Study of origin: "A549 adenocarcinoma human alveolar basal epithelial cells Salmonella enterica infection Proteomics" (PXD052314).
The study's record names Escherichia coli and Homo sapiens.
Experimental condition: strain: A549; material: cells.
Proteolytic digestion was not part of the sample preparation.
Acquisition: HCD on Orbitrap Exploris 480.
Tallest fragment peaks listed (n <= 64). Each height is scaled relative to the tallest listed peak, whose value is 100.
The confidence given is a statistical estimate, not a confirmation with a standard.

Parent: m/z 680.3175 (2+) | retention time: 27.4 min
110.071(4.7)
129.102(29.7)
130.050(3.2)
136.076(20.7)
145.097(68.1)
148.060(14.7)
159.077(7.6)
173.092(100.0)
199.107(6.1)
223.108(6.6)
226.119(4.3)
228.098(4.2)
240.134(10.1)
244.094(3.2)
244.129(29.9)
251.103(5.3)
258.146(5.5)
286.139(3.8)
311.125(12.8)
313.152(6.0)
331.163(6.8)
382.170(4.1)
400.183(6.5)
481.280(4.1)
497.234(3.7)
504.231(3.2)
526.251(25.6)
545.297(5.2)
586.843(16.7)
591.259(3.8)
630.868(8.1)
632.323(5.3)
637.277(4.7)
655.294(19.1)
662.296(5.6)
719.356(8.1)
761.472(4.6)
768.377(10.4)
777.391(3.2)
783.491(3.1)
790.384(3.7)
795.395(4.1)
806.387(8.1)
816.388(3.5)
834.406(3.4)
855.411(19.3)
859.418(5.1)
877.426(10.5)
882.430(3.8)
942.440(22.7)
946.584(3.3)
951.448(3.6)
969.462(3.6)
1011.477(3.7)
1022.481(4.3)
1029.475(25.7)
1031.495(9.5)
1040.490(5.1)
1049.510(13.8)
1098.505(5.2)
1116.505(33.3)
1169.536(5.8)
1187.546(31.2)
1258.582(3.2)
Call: TAASSSSLEKSYE
Confidence: 99%
Mods: none | Monoisotopic mass: 1358.6202 Da | Precursor error: +0.2 ppm | Share of listed intensity explained: 73% | Bonds covered: 11 of 12 | Residues whose order the peaks leave open: K10-S11
Annotated peaks: 130.050 (y1-H2O); 136.076 (imm. Y); 145.097 (a2); 148.060 (y1); 159.077 (internal AS); 173.092 (b2); 223.108 (internal SY-CO); 226.119 (b3-H2O); 240.134 (internal EK-H2O); 244.129 (b3); 251.103 (internal SY); 258.146 (internal EK); 311.125 (y2); 313.152 (b4-H2O); 331.163 (b4); 400.183 (b5-H2O); 526.251 (y4); 637.277 (y5-H2O); 655.294 (y5); 768.377 (y6); 855.411 (y7); 942.440 (y8); 1029.475 (y9); 1031.495 (b11-H2O); 1049.510 (b11); 1098.505 (y10-H2O); 1116.505 (y10); 1169.536 (y11-H2O); 1187.546 (y11); 1258.582 (y12)